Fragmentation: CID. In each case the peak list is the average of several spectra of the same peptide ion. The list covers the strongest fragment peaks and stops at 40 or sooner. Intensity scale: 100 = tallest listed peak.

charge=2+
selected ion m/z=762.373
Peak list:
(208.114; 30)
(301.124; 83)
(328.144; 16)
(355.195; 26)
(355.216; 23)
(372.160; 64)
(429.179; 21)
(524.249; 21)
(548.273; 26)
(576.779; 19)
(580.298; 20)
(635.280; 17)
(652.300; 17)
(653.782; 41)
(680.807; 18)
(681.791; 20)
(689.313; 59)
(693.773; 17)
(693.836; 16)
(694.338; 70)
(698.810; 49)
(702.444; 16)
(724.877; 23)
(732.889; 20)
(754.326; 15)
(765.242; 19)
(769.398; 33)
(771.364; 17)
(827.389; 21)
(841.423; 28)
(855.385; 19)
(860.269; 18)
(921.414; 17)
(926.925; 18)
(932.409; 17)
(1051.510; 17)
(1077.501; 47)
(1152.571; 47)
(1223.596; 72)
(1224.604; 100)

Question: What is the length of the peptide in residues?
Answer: Its length is 13 residues.

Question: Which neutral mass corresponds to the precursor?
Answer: 1522.731 Da [(m/z − 1.00728) × 2].

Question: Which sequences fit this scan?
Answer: HYAGPTEVQWHAK (0.99)

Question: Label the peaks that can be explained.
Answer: 301.124 = b2; 328.144 = int. PTE; 355.195 = y3; 372.160 = b3; 429.179 = b4; 524.249 = y4-NH3; 548.273 = y9++; 576.779 = y10++; 652.300 = y5-NH3; 653.782 = b11++; 680.807 = b12-NH3++; 689.313 = b12++; 693.836 = y12++; 827.389 = a8; 855.385 = b8; 1077.501 = y9-H2O; 1152.571 = y10; 1223.596 = y11; 1224.604 = y11 13C

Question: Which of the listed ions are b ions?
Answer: b2, b3, b4, b8, b11 and b12.

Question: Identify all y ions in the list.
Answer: y3, y9, y10, y11 and y12.